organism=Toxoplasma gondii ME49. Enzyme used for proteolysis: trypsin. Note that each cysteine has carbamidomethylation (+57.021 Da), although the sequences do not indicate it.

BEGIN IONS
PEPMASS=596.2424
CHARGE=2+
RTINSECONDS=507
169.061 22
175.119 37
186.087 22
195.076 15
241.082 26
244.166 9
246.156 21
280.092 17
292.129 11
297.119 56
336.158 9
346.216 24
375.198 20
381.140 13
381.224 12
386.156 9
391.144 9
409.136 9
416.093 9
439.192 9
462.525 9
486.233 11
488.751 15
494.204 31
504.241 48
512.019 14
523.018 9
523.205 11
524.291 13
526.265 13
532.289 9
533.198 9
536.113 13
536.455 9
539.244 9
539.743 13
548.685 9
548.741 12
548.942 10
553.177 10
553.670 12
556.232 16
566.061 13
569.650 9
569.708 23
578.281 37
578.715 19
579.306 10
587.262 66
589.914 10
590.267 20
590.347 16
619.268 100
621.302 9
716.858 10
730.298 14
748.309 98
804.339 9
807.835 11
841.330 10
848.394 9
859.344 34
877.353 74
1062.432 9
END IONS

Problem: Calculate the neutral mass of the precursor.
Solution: Subtract 1.00728 from the m/z and multiply the result by 2: 1190.470 Da.

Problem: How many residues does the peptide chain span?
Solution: The peptide is 10 residues long.

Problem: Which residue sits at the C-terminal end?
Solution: Arginine, R.

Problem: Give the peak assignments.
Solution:
m/z 169.06: b2-H2O
m/z 175.12: y1
m/z 186.09: GQ internal
m/z 246.16: y2
m/z 297.12: b3-H2O
m/z 375.20: y3
m/z 486.23: y4-H2O
m/z 494.20: y8-H2O++
m/z 504.24: y4
m/z 523.21: y9-NH3++
m/z 619.27: y5
m/z 730.30: y6-H2O
m/z 748.31: y6
m/z 859.34: y7-H2O
m/z 877.35: y7
m/z 1062.43: y9

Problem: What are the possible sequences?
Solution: {"EGQEEDEEAR": 0.99}

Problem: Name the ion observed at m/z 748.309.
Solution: The ion at m/z 748.309 is y6, corresponding to the last 6 residues (EDEEAR), charge 1+.

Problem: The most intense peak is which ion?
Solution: The ion at m/z 619.268 is y5, corresponding to the last 5 residues (DEEAR), charge 1+.

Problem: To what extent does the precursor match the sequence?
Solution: m/z (calc) = 596.2416; error = +1.3 ppm.

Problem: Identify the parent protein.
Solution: SKIP/SNW domain-containing protein (TGME49_233190, A0A125YK64), residues 396 to 405.